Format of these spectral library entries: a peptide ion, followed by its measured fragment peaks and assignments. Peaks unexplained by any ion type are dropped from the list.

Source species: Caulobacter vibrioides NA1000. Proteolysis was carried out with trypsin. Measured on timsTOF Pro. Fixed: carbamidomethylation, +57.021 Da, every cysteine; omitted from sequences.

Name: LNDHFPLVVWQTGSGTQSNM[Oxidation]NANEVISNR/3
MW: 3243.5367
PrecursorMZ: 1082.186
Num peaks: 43
289.161 52 y2
376.193 999 y3
480.222 43 b4
489.275 421 y4
582.276 79 y10++
588.346 264 y5
599.296 34 a5
627.286 271 b5
639.306 63 y11++
675.349 36 b11++
717.394 78 y6
724.350 36 b6
725.884 83 b12++
797.899 45 b14++
817.902 58 b15-NH3++
831.429 282 y7
837.432 175 b7
876.924 51 b16++
902.469 113 y8
936.486 255 b8
1016.515 119 y9
1035.559 204 b9
1115.023 64 b20++
1155.037 134 y21++
1163.568 42 y10
1204.567 64 y22++
1221.640 107 b10
1264.595 65 b23++
1277.591 55 y11
1349.703 68 b11
1364.637 78 y12
1435.171 48 b26++
1650.736 85 y15
1794.798 152 y17
1880.915 241 b17
1895.846 279 y18
1949.959 98 b18-H2O
2023.909 187 y19
2081.988 134 b19
2209.986 513 y20
2309.063 377 y21
2657.208 169 b24
2756.269 355 b25
ID confidence: almost certain, 99%